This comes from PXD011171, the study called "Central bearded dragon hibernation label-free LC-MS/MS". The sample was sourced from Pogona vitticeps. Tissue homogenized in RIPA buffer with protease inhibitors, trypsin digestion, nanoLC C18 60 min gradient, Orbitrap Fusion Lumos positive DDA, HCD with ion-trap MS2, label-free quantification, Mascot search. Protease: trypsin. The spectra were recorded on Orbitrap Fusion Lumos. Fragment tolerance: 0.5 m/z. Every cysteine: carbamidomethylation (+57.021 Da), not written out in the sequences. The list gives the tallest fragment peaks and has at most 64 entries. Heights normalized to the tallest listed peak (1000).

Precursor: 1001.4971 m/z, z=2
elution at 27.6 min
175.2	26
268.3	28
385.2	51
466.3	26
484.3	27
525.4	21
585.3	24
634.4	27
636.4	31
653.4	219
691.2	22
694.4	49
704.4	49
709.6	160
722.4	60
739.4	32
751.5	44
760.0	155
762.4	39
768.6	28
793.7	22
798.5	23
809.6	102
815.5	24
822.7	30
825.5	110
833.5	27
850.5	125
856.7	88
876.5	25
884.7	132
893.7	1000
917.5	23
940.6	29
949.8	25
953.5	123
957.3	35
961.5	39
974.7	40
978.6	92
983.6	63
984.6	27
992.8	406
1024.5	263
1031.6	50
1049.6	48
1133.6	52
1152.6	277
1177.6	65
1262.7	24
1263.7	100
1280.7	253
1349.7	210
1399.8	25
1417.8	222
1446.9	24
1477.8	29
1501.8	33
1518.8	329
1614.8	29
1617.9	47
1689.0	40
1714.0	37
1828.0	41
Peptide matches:
- SEPAVTHQKAQGDQHVNR | near certain, 99%
Modifications: none
Precursor error: +1.0 ppm
Matched intensity: 87%
Bond coverage: 14 of 17
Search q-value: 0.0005
Protein match: Sorbin and SH3 domain-containing protein 2 isoform X1 (SORBS2, A0ABM5GIG9)
Location: 771-788
Taxon: Pogona vitticeps
Precursor neutral mass: 2000.980 Da
Peak identities:
175.2: y1+
653.4: y5+
825.5: y7+
953.5: y8+
1024.5: y9+
1152.6: y10+
1280.7: y11+
1417.8: y12+
709.6: y12++
1518.8: y13+
760.0: y13++
1617.9: y14+
809.6: y14++
1689.0: y15+
893.7: y16++
385.2: b4+
484.3: b5+
585.3: b6+
722.4: b7+
850.5: b8+
978.6: b9+
1049.6: b10+
1177.6: b11+
1349.7: b13+
1477.8: b14+
739.4: b14++
1614.8: b15+
1828.0: b17+
636.4: y5-NH3+
1262.7: y11-H2O+
1263.7: y11-NH3+
1399.8: y12-H2O+
1501.8: y13-NH3+
884.7: y16-H2O++
466.3: b5-H2O+
704.4: b7-H2O+
833.5: b8-NH3+
961.5: b9-NH3+
1031.6: b10-H2O+
694.4: a7+
992.8: p-H2O++